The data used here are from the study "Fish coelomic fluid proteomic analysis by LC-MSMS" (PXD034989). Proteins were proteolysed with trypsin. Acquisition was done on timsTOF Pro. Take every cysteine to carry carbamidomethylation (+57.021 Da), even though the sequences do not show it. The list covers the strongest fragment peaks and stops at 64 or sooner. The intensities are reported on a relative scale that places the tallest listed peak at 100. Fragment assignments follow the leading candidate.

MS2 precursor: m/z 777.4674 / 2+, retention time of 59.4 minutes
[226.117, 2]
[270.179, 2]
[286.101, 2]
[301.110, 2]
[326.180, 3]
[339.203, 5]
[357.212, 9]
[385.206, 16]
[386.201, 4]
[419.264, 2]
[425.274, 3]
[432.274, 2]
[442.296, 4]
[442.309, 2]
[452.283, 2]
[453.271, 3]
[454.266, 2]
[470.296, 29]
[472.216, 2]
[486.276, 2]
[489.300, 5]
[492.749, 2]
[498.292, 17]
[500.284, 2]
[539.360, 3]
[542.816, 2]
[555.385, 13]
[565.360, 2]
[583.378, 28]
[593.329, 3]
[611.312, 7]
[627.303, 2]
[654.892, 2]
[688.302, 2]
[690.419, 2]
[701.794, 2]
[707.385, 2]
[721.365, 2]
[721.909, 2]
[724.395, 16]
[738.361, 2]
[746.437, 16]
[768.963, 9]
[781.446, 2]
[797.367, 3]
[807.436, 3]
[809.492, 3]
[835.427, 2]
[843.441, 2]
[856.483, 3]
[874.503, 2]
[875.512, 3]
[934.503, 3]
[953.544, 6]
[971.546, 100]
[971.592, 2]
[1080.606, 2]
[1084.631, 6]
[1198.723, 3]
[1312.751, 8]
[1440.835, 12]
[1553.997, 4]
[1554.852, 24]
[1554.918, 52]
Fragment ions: y10 = 971.546, b4 = 470.296, b5 = 583.378, y8 = 746.437, a5 = 555.385, y14 = 1440.835, b3 = 357.212, y13 = 1312.751, y11 = 1084.631, y10-H2O = 953.544, y5 = 489.300, b3-H2O = 339.203, int(QGSI) = 386.201, b4-NH3 = 453.271, y9-H2O = 856.483, y11++ = 542.816, y9 = 874.503, b4-H2O = 452.283, y10++ = 486.276, int(PQ) = 226.117
ID: IKDLLPQGSIGALTK (99%)
Formula: C70H124N18O21
Calculated monoisotopic mass: 1552.9188 Da
Precursor error: +0.9 ppm
Share of listed intensity explained: 53%
Source protein: Leukocyte elastase inhibitor (LOC113059422, A0A6P6LGF5)
Measured neutral mass: 1552.920 Da
Residues the ladder does not order: G8-I10, G11-K15